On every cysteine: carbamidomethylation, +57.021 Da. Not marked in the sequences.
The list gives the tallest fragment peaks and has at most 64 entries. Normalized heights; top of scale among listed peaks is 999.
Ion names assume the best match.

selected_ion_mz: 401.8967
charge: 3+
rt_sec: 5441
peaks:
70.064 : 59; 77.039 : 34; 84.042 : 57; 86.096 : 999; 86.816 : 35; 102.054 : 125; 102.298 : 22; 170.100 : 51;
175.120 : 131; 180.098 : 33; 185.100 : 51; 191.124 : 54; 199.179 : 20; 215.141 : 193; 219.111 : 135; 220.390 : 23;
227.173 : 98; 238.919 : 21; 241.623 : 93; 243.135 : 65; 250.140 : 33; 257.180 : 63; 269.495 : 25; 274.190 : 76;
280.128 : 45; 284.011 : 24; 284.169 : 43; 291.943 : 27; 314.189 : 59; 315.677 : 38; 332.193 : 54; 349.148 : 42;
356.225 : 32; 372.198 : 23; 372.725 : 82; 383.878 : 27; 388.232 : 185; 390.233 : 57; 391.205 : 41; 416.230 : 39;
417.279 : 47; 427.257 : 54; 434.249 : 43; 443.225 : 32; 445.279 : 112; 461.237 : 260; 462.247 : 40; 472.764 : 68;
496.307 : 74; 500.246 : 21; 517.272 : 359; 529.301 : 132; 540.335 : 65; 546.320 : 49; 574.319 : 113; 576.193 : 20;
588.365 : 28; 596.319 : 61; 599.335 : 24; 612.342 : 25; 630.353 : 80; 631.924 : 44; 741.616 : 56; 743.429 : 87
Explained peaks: 86.096 -> imm L/I | 102.054 -> imm E | 175.120 -> y1 | 199.179 -> internal LL-CO | 219.111 -> b2 | 227.173 -> internal LL | 274.190 -> y2 | 314.189 -> b3-H2O | 315.677 -> y5²⁺ | 332.193 -> b3 | 388.232 -> y3 | 443.225 -> b4-H2O | 461.237 -> b4 | 500.246 -> y4-NH3 | 517.272 -> y4 | 574.319 -> b5 | 612.342 -> y5-H2O | 630.353 -> y5 | 743.429 -> y6
Sequences that fit:
1. AFLELLENVR (confidence 99%)
Modifications: none; Monoisotopic mass: 1202.6659 Da; Cleavages seen: 8 of 9; Observed mass: 1202.668 Da; Residues whose order the peaks leave open: A1-F2

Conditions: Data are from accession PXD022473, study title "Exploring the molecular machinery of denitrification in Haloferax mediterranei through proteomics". The sample comes from Haloferax mediterranei ATCC 33500. Experimental condition: strain: R-4 (ATCC 33500); material: membrane fraction (detergent micelles); genotype: wild type; treatment: anaerobic with 50 mM nitrate (denitrifying); time: 6 days anaerobic incubation; medium: 20% salt water with 0.5% yeast extract; extract: Triton X-100 solubilised membrane proteins; method: reversed-phase peptide LC, positive ESI QTOF, Auto MS/MS. Proteins were cut into peptides with trypsin. Fragmentation by CID.